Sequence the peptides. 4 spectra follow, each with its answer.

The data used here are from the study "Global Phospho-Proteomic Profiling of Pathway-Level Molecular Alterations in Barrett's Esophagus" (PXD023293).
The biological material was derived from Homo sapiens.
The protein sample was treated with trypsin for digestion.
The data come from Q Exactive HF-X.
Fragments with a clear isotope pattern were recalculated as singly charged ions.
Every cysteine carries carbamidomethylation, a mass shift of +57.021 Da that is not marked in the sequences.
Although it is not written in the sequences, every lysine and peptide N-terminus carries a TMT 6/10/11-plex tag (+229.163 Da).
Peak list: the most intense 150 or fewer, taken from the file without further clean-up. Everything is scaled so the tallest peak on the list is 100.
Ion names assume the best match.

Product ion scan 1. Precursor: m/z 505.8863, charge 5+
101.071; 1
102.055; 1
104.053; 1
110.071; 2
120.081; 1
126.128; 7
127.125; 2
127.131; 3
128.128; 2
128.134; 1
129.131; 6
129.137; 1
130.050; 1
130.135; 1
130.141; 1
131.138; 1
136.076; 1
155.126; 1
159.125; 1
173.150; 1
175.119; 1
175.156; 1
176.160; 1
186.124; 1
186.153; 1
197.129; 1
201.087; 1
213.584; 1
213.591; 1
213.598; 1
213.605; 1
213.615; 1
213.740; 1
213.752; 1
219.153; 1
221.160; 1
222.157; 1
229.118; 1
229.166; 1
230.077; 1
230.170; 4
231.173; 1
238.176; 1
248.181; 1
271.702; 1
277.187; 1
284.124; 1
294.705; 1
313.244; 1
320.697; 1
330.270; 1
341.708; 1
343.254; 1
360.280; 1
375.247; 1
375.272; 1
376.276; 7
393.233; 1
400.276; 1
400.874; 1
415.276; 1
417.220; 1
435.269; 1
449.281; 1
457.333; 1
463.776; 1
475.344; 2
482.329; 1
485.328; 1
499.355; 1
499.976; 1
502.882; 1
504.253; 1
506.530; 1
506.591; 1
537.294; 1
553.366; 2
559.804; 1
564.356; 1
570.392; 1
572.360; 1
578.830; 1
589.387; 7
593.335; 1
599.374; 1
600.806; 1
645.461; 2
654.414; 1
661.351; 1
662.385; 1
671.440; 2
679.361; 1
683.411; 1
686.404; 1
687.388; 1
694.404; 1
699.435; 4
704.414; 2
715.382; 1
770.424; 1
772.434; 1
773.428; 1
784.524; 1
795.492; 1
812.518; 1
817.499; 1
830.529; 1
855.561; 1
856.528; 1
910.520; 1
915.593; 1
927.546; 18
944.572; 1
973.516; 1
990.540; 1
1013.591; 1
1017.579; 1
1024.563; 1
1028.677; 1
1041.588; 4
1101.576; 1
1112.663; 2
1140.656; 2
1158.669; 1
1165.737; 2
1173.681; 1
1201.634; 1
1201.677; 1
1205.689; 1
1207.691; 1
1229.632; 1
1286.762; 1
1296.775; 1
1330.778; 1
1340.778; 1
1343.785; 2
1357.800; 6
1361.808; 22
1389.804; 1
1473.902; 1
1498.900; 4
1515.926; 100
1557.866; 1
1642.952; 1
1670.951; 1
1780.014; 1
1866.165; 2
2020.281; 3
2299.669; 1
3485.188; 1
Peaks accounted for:
* 376.276 = y1
* 645.461 = y3
* 915.593 = y6
* 1028.677 = y7
* 1165.737 = y8
* 1296.775 = y9
* 973.516 = b6
* 1101.576 = b7
* 1229.632 = b8
* 784.524 = y5-NH3
* 704.414 = y10-NH3^2+
* 1201.634 = a8
* 101.071 = Q immonium
* 102.055 = E immonium
* 104.053 = M immonium
* 110.071 = H immonium
* 230.170 = cleaved tag
* 126.128 = reporter ion
* 127.125 = reporter ion
* 127.131 = reporter ion
* 128.128 = reporter ion
* 128.134 = reporter ion
* 129.131 = reporter ion
* 129.137 = reporter ion
* 130.135 = reporter ion
* 130.141 = reporter ion
* 131.138 = reporter ion
* 231.173 = cleaved tag isotope
Top hit: RSELEEQQMHLNVGLRK
Posterior probability: 90%
Not ruled out: none
Cleavages seen: 8 of 16
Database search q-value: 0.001
Source protein: Cytoplasmic dynein 1 heavy chain 1 (DYNC1H1, Q14204)
Precursor neutral mass: 2524.395 Da

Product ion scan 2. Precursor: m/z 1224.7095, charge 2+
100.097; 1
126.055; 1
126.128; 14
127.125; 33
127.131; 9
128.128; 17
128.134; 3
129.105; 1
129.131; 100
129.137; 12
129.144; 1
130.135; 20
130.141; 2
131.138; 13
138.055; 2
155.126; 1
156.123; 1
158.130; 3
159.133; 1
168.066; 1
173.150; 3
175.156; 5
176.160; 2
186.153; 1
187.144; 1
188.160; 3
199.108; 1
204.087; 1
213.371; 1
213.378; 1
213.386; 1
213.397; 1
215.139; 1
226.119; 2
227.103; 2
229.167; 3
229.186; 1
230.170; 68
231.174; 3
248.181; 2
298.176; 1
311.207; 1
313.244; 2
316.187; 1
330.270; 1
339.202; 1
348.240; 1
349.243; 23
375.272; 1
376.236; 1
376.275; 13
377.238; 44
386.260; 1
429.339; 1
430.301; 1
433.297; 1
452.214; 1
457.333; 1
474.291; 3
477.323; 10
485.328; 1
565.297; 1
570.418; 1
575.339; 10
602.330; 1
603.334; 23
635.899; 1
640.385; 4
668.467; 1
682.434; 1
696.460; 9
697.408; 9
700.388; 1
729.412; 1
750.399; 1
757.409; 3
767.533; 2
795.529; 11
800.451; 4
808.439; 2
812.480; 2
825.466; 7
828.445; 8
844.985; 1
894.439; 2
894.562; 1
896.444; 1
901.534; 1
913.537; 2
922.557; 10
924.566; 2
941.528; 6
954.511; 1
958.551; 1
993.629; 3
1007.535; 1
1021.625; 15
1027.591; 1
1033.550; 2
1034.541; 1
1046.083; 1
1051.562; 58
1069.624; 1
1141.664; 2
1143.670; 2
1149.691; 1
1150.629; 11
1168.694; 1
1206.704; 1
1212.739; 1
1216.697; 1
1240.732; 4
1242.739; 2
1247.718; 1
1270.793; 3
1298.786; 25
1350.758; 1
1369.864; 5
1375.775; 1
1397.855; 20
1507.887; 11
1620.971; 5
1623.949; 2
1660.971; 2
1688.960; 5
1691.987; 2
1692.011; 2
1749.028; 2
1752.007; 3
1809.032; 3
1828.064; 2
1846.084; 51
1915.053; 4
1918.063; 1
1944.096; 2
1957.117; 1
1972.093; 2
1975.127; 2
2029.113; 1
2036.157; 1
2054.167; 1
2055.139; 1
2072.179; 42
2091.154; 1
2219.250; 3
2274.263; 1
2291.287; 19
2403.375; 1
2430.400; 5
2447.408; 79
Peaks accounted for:
* 376.275 = y1
* 477.323 = y2
* 640.385 = y3
* 697.408 = y4
* 825.466 = y5
* 954.511 = y6
* 1051.562 = y7
* 1150.629 = y8
* 1507.887 = y9
* 1620.971 = y10
* 1692.011 = y11
* 1749.028 = y12
* 1846.084 = y13
* 1975.127 = y14
* 2072.179 = y15
* 377.238 = b1
* 474.291 = b2
* 603.334 = b3
* 700.388 = b4
* 757.409 = b5
* 828.445 = b6
* 941.528 = b7
* 1298.786 = b8
* 1397.855 = b9
* 1623.949 = b11
* 812.480 = b11^2+
* 1752.007 = b12
* 1809.032 = b13
* 1972.093 = b14
* 808.439 = y5-NH3
* 1033.550 = y7-H2O
* 1034.541 = y7-NH3
* 1828.064 = y13-H2O
* 1957.117 = y14-H2O
* 2054.167 = y15-H2O
* 1027.591 = y15-H2O^2+
* 2055.139 = b15-H2O
* 349.243 = a1
* 575.339 = a3
* 729.412 = a5
* 800.451 = a6
* 913.537 = a7
* 1270.793 = a8
* 1369.864 = a9
* 1944.096 = a14
* 199.108 = internal PE-CO
* 226.119 = internal PGA
* 227.103 = internal PE
* 339.202 = internal PGAI
* 429.339 = internal KV-CO
* 452.214 = internal PEPGA
* 457.333 = internal KV
* 565.297 = internal PEPGAI
* 570.418 = internal IKV
* 696.460 = internal PGAIK
* 795.529 = internal PGAIKV
* 230.170 = cleaved tag
* 126.128 = reporter ion
* 127.125 = reporter ion
* 127.131 = reporter ion
* 128.128 = reporter ion
* 128.134 = reporter ion
* 129.131 = reporter ion
* 129.137 = reporter ion
* 129.144 = reporter ion
* 130.135 = reporter ion
* 130.141 = reporter ion
* 131.138 = reporter ion
* 231.174 = cleaved tag isotope
Top hit: FPEPGAIKVPEQGYTK
Posterior probability: 99%
Not ruled out: none
Cleavages seen: 15 of 15
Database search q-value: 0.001
Source protein: Small proline-rich protein 3 (SPRR3, Q9UBC9)
Precursor neutral mass: 2447.404 Da

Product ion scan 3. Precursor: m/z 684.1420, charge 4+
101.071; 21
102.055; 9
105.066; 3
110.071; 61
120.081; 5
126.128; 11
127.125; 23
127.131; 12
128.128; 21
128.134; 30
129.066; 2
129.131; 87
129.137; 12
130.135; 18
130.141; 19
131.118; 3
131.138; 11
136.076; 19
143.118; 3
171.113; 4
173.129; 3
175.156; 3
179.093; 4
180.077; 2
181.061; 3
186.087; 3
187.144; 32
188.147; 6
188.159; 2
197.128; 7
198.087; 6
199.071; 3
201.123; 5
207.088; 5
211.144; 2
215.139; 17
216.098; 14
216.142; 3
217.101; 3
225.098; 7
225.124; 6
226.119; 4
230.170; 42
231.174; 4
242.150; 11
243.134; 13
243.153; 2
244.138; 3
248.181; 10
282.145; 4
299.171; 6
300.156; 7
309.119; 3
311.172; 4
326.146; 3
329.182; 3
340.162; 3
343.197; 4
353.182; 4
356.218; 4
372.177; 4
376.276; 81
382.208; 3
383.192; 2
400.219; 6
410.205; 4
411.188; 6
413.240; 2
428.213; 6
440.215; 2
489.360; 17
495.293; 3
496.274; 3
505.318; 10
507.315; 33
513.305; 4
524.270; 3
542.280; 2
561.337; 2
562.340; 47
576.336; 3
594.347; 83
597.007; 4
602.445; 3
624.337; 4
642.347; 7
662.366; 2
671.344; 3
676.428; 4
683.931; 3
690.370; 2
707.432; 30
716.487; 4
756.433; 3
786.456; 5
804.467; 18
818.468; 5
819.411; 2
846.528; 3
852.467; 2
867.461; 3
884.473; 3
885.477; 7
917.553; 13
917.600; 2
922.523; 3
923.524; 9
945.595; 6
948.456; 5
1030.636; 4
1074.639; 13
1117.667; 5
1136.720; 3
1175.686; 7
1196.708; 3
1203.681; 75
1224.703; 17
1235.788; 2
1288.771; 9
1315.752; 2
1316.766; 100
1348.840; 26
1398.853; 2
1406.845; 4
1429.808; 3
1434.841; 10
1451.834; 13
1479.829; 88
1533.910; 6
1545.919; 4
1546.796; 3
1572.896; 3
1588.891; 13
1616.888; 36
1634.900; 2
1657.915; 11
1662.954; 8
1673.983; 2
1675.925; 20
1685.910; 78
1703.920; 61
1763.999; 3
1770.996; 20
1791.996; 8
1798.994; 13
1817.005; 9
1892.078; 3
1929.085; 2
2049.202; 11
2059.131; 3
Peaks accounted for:
* 376.276 = y1
* 505.318 = y2
* 562.340 = y3
* 804.467 = y5
* 917.553 = y6
* 1030.636 = y7
* 1117.667 = y8
* 846.528 = b3
* 945.595 = b4
* 1074.639 = b5
* 1203.681 = b6
* 1316.766 = b7
* 1479.829 = b8
* 1616.888 = b9
* 1703.920 = b10
* 852.467 = b10^2+
* 1817.005 = b11
* 2059.131 = b13
* 786.456 = y5-H2O
* 1685.910 = b10-H2O
* 1798.994 = b11-H2O
* 917.600 = a4
* 1175.686 = a6
* 1288.771 = a7
* 1451.834 = a8
* 1588.891 = a9
* 1675.925 = a10
* 143.118 = internal LG-CO
* 171.113 = internal LG
* 173.129 = internal SL-CO
* 201.123 = internal SL
* 207.088 = internal HS-H2O
* 215.139 = internal EL-CO
* 225.098 = internal HS
* 225.124 = internal EL-H2O
* 243.134 = internal EL
* 282.145 = internal ELG-H2O
* 300.156 = internal ELG
* 356.218 = internal LLE
* 372.177 = internal EEL
* 413.240 = internal LELG
* 101.071 = Q immonium
* 102.055 = E immonium
* 110.071 = H immonium
* 136.076 = Y immonium
* 230.170 = cleaved tag
* 126.128 = reporter ion
* 127.125 = reporter ion
* 127.131 = reporter ion
* 128.128 = reporter ion
* 128.134 = reporter ion
* 129.131 = reporter ion
* 129.137 = reporter ion
* 130.135 = reporter ion
* 130.141 = reporter ion
* 131.138 = reporter ion
* 216.142 = internal EL-CO isotope
* 231.174 = cleaved tag isotope
* 244.138 = internal EL isotope
Top hit: MKQVEELYHSLLELGEK
Posterior probability: 99%
Not ruled out: none
Cleavages seen: 14 of 16
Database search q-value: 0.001
Source protein: Spectrin alpha chain, non-erythrocytic 1 (SPTAN1, Q13813)
Precursor neutral mass: 2732.539 Da

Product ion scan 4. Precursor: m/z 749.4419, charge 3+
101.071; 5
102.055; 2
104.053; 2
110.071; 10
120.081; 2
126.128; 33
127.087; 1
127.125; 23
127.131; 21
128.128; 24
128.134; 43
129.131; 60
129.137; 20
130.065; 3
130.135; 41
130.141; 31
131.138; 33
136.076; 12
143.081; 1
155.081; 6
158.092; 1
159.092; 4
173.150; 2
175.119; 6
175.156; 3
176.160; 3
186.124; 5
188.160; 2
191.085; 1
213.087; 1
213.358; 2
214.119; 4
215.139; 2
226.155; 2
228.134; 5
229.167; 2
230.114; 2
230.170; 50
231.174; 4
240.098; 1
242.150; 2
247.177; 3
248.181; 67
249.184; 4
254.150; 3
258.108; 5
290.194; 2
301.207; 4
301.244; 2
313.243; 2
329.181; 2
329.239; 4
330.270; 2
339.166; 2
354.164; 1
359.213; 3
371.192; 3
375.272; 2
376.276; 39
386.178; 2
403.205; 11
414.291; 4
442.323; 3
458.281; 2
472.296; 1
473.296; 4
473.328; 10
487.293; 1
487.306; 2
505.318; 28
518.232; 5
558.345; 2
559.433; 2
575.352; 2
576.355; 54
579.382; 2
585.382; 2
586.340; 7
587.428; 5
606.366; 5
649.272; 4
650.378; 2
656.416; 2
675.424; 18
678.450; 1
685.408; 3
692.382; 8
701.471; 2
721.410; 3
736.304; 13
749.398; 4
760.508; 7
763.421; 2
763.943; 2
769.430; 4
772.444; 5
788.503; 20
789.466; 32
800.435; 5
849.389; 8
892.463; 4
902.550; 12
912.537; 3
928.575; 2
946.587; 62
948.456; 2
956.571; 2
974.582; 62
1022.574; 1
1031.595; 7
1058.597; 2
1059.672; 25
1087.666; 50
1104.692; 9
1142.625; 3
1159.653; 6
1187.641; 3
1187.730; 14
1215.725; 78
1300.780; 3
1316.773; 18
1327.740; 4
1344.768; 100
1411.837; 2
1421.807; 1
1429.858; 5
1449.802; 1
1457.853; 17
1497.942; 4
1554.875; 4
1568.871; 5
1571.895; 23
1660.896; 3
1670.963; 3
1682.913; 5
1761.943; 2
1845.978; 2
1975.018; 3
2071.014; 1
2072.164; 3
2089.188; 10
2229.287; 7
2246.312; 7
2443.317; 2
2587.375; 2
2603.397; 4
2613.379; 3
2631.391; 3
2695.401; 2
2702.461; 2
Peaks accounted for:
* 376.276 = y1
* 505.318 = y2
* 576.355 = y3
* 675.424 = y4
* 789.466 = y5
* 902.550 = y6
* 1031.595 = y7
* 1159.653 = y8
* 587.428 = b1
* 701.471 = b3
* 788.503 = b4
* 974.582 = b5
* 1087.666 = b6
* 1215.725 = b7
* 1344.768 = b8
* 1457.853 = b9
* 1571.895 = b10
* 1670.963 = b11
* 487.306 = y2-H2O
* 558.345 = y3-H2O
* 772.444 = y5-NH3
* 1142.625 = y8-NH3
* 956.571 = b5-H2O
* 1327.740 = b8-NH3
* 1554.875 = b10-NH3
* 559.433 = a1
* 760.508 = a4
* 946.587 = a5
* 1059.672 = a6
* 1187.730 = a7
* 1316.773 = a8
* 1429.858 = a9
* 2246.312 = precursor
* 186.124 = internal NV-CO
* 214.119 = internal NV
* 228.134 = internal IN
* 230.114 = internal QE-CO
* 240.098 = internal QE-H2O
* 242.150 = internal IQ
* 258.108 = internal QE
* 371.192 = internal IQE
* 101.071 = Q immonium
* 102.055 = E immonium
* 159.092 = W immonium
* 230.170 = cleaved tag
* 126.128 = reporter ion
* 127.125 = reporter ion
* 127.131 = reporter ion
* 128.128 = reporter ion
* 128.134 = reporter ion
* 129.131 = reporter ion
* 129.137 = reporter ion
* 130.135 = reporter ion
* 130.141 = reporter ion
* 131.138 = reporter ion
* 231.174 = cleaved tag isotope
Top hit: KGGSWIQEINVAEK
Posterior probability: 99%
Not ruled out: none
Cleavages seen: 12 of 13
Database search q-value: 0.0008
Source protein: DNA-dependent protein kinase catalytic subunit (PRKDC, P78527)
Precursor neutral mass: 2245.304 Da